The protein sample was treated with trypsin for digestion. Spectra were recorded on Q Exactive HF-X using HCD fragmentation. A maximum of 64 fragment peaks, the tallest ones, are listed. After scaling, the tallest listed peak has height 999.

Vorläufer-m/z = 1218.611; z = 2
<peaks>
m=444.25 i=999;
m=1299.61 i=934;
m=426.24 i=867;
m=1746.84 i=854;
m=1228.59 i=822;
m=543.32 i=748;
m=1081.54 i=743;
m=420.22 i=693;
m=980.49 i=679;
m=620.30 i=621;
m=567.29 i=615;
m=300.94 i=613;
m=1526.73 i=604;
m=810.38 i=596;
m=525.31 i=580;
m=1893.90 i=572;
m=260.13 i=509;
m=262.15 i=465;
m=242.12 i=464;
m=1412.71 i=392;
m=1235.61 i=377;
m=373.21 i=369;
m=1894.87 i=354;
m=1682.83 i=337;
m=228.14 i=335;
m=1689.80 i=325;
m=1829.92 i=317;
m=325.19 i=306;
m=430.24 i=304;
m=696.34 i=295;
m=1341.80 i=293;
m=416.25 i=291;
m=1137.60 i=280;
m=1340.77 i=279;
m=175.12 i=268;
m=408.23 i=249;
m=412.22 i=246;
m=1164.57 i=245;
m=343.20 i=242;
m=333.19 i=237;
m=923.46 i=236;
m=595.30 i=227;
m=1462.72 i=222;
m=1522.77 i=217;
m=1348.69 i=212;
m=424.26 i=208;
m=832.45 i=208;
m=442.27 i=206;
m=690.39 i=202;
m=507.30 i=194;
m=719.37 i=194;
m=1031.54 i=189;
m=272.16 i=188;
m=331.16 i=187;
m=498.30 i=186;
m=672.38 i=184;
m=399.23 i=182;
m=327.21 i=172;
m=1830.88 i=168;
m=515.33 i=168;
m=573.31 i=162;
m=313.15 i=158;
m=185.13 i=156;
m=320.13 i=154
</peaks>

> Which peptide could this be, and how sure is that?
TSALAVFGYNLAM(ox)TGLNEFSASR, 99%

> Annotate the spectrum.
444.25 [b5], 1299.61 [y12], 426.24 [b5-18], 1746.84 [y16], 1228.59 [y11], 543.32 [b6], 1081.54 [y10], 420.22 [y4], 980.49 [y9], 567.29 [y5], 1526.73 [y14], 810.38 [y7], 525.31 [b6-18], 1893.90 [y17], 260.13 [b3], 262.15 [y2], 242.12 [b3-18], 1412.71 [y13], 1235.61 [y12-64], 373.21 [b4], 1682.83 [y16-64], 228.14 [internal NL], 1689.80 [y15], 696.34 [y6], 416.25 [a5], 1137.60 [b11], 175.12 [y1], 1164.57 [y11-64], 343.20 [internal SALA], 333.19 [y3], 923.46 [y8], 690.39 [b7], 272.16 [internal SAL], 672.38 [b7-18], 515.33 [a6], 185.13 [internal AL], 320.13 [internal AM(ox)T]